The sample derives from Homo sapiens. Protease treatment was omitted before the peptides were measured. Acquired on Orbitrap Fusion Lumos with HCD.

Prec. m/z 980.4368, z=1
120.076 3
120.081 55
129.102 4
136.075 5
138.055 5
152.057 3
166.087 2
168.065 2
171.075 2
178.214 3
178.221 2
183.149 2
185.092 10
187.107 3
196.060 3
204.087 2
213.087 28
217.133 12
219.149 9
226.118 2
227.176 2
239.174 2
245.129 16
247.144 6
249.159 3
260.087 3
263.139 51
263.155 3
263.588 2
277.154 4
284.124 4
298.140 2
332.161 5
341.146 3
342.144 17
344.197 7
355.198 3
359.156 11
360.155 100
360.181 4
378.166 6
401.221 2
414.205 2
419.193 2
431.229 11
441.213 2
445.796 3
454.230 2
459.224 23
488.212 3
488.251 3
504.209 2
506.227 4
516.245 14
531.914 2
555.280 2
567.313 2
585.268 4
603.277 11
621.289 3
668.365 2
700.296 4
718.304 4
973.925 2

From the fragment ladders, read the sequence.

With m/z 980.4368 and charge 1+, the precursor has a neutral mass of 979.430 Da.

y series | from C-terminus | start H2O + H+ (19.018):
y1 166.087: +147.069 = F
y2 263.139: +97.052 = P
y3 378.166: +115.027 = D
y(n) 621.289: +243.123 = tentatively D + K, or R + S, order unknown
The last y ion falls 359.15 short of MH+, which corresponds to a gap, left open

b ladder as read from the N-terminus, with a proton (1.007) as the base:
b2 213.087: +212.080 = tentatively D + P, order unknown
b3 360.155: +147.068 = F
b4 459.224: +99.069 = V
b5 516.245: +57.021 = G
b6 603.277: +87.032 = S
b7 718.304: +115.027 = D
From the final b ion to the whole peptide (MH+ minus water): 244.12 = tentatively F + P, or L/I + M, order unknown

So far the sequence reads <212.080>FVGSDPF, with masses in place of the unread parts.

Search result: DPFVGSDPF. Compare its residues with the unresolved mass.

- DP: calculated 212.080, observed 212.080
Its calculated mass is 979.429 Da, and the precursor gives 979.430.

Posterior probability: 0.99
Peak assignments: {"360.155": "b_3", "120.081": "F immonium", "263.139": "y_2", "213.087": "b_2", "459.224": "b_4", "245.129": "y_2-H2O", "516.245": "b_5", "359.156": "int(VGSD)", "603.277": "b_6", "431.229": "a_4", "185.092": "a_2", "219.149": "int(FV-CO)", "344.197": "int(PFV)", "378.166": "y_3", "247.144": "int(FV)", "332.161": "a_3", "718.304": "b_7", "700.296": "b_7-H2O", "585.268": "b_6-H2O", "260.087": "int(GSD)", "621.289": "y_6", "488.251": "a_5", "504.209": "y_5-H2O", "441.213": "b_4-H2O", "401.221": "int(PFVG)", "166.087": "y_1"}